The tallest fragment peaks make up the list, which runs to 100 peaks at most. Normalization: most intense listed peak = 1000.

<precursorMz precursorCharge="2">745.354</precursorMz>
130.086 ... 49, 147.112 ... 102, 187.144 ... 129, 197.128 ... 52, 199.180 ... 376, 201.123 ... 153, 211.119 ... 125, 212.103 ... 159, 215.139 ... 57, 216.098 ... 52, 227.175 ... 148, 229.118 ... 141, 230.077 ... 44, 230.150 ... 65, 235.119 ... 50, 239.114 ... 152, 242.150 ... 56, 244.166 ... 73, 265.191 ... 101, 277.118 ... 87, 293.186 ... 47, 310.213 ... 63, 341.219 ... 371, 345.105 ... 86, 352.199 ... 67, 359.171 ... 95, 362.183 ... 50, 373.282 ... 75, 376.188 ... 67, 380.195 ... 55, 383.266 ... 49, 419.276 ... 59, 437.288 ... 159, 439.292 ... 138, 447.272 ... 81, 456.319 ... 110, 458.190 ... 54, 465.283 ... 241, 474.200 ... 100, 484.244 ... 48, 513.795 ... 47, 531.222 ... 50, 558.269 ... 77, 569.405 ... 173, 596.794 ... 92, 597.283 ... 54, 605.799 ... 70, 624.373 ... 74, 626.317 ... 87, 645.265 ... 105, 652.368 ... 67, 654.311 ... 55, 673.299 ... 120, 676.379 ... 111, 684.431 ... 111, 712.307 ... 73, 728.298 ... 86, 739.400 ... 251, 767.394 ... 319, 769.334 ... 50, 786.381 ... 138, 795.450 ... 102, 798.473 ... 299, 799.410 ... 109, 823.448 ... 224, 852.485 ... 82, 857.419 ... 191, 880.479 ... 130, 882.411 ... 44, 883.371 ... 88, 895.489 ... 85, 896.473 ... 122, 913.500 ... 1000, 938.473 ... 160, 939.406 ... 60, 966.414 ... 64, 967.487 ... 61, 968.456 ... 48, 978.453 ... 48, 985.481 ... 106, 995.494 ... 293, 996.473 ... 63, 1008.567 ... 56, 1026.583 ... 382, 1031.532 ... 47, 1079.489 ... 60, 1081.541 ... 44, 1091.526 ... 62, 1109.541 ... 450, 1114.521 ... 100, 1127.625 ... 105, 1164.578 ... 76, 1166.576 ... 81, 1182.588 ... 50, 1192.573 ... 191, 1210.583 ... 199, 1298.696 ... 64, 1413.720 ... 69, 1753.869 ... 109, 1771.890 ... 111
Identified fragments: 147.11 y1 +K; 244.17 y2 +P; 341.22 y3 +P; 558.27 y5 +GC(+57.02); 673.30 y6 +D; 786.38 y7 +L; 857.42 y8 +A; 985.48 y9 +Q; 1114.52 y10 +E; 229.12 b2 +DL; 376.19 b3 +F; 130.09 y1-NH3; 968.46 y9-NH3; 201.12 a2
Best candidate: DLFEQALDGC(+57.02)PPK 99%
Modified residues: carbamidomethylation on C10
Molecular formula: C65H100N16O22S
Calculated mass: 1488.6919 Da
Backbone bonds with an ion: 10 of 12
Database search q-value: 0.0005
Neutral mass: 1488.693 Da
Order not fixed by the main ion series: D1-L2, G9-C10

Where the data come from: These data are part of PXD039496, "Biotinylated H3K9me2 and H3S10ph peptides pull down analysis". The sample comes from Mus musculus. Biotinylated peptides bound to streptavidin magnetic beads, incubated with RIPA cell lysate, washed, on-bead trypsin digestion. Sample details: strain: EGFP-SSC cell line; material: spermatogonial stem cell lysate; time: 48 h differentiation co-culture; extract: biotin-streptavidin peptide pull-down, on-bead digest. Digestion protease: trypsin. The peptides were measured on Orbitrap Fusion Lumos. Processing: isotope clusters collapsed and converted to charge 1; other peaks left as measured.